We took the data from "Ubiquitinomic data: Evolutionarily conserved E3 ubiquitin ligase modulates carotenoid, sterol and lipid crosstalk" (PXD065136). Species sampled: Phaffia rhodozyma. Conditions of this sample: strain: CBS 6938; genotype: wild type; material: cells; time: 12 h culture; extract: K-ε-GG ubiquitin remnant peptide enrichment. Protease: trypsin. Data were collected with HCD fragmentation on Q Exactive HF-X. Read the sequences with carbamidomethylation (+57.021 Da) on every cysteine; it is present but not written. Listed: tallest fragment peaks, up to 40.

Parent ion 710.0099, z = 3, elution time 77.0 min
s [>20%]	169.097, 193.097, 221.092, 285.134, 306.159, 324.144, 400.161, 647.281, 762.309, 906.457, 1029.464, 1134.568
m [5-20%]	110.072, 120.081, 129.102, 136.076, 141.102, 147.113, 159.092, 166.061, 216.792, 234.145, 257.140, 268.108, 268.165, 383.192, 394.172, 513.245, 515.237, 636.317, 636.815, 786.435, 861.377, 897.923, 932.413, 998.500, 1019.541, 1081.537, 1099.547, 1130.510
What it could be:
#1 GYISNLGHGVTPAVDPEDMR (prob. 0.90)
Mods: none | Formula: C91H142N26O31S | Monoisotopic mass: 2127.0055 Da | Mass error: +1.1 ppm | Cleavages seen: 9 of 19 | Protein: Uroporphyrinogen decarboxylase (A0A0F7ST90) | Order not shown by the fragments: G1-Y2, S4-V10, P16-D18, M19-R20
Peak labels:
m/z 110.072: Imm-H
m/z 136.076: Imm-Y
m/z 141.102: int(PA-28)
m/z 169.097: int(PA)
m/z 193.097: a2
m/z 221.092: b2
m/z 268.165: int(PAV)
m/z 306.159: y2
m/z 324.144: y5^2
m/z 383.192: int(PAVD)
m/z 515.237: y9^2
m/z 647.281: y5
m/z 762.309: y6
m/z 861.377: y7
m/z 897.923: y17^2
m/z 932.413: y8
m/z 998.500: b10
m/z 1029.464: y9
m/z 1081.537: b11-18
m/z 1099.547: b11
m/z 1130.510: y10